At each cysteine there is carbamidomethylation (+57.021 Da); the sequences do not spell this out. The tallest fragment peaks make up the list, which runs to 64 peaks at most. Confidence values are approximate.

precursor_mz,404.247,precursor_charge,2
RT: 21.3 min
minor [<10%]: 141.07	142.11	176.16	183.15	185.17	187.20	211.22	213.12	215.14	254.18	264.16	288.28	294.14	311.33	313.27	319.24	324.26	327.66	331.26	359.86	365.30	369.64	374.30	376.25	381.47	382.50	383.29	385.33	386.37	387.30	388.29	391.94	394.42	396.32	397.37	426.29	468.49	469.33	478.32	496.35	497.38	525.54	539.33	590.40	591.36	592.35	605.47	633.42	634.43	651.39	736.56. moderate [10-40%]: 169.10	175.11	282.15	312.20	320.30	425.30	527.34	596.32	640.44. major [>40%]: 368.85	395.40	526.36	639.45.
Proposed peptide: APITLHR
Chance of being right: 99%
Modified residues: none
Explained intensity: 79%
Bonds covered: 6 of 6
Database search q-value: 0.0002
Protein match: Terminal beta-(1->2)-arabinofuranosyltransferase (aftB, O53582)
Measured neutral mass: 806.479 Da
Peak identities:
y6++: 368.85
y4: 526.36
y5: 639.45
prec-H2O++: 395.40
y3: 425.30
y5++: 320.30
y1: 175.11
y2: 312.20
y4 13C: 527.34
b2: 169.10
y5 13C: 640.44
b3: 282.15
b6: 633.42
a2: 141.07
b4: 383.29
b5-H2O: 478.32
b4-H2O: 365.30
b5: 496.35
y3 13C: 426.29
b6 13C: 634.43
y6: 736.56
a3: 254.18
y2-H2O: 294.14
b5 13C: 497.38

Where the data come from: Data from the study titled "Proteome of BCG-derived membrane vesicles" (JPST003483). Species: Mycobacterium tuberculosis variant bovis BCG. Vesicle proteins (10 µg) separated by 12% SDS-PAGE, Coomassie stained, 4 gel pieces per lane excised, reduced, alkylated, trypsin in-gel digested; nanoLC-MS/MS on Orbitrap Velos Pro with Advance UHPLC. Experimental condition: strain: BCG; material: membrane vesicles; extract: SDS-PAGE in-gel tryptic digest. The digest was prepared with trypsin. Recorded on LTQ Orbitrap Velos Pro. Fragments were measured at unit resolution, so match them within 0.5 m/z.